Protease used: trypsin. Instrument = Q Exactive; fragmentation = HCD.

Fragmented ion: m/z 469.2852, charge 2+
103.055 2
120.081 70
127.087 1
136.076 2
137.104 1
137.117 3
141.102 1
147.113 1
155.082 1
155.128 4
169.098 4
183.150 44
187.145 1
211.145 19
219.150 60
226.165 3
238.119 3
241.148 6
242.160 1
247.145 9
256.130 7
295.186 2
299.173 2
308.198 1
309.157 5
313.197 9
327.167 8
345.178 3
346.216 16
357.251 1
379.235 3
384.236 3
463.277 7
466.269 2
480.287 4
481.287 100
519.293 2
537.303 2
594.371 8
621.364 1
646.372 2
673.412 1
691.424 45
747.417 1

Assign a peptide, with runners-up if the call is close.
{"FVPLPASAK(+8)": "firm"}

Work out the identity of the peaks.
ion	m/z
Imm-F	120.081
y1-H2O	137.117
int PA-CO	141.102
y1	155.128
int PA	169.098
int PL-CO	183.150
int PL	211.145
a2	219.150
y2	226.165
int PAS-H2O	238.119
y5++	241.148
b2	247.145
int PAS	256.130
y3-H2O	295.186
int PLP	308.198
y3	313.197
int PASA	327.167
y7++	346.216
int PLPA	379.235
y4	384.236
y5-H2O	463.277
int PLPAS	466.269
y5	481.287
int PLPASA	537.303
y6	594.371
y7-H2O	673.412
y7	691.424

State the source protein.
Tapasin (TAPBP, O15533), residues 96 to 104.